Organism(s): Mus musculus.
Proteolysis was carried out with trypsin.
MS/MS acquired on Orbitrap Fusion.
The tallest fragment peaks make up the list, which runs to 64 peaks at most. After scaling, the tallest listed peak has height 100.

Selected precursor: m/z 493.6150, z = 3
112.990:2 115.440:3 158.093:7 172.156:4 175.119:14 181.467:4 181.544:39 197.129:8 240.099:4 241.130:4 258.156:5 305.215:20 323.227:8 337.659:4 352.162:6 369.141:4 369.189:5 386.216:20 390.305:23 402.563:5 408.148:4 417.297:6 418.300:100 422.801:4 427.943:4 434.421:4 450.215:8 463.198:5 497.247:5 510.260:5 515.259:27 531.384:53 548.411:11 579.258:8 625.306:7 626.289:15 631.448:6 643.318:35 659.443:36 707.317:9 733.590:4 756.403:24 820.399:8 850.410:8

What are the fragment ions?
418.30 -> b1, 531.38 -> b2, 659.44 -> b3, 643.32 -> y5-CH4SO, 515.26 -> y4-CH4SO, 756.40 -> y6-CH4SO, 390.31 -> a1, 305.22 -> tag ion, 386.22 -> y3-CH4SO, 175.12 -> y1, 707.32 -> y5, 820.40 -> y6, 450.22 -> y3, 579.26 -> y4, 158.09 -> y1-NH3, 631.45 -> a3, 258.16 -> y2-CH4SO

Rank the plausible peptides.
[TMTpro]-LLQLQEQM[Oxidation]R
P(correct): 99%

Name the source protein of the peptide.
Desmoplakin (Dsp, E9Q557), residues 154 to 162.

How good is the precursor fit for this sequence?
The computed m/z is 493.6155; the error is therefore -1.1 ppm.

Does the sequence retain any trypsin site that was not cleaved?
Zero missed sites.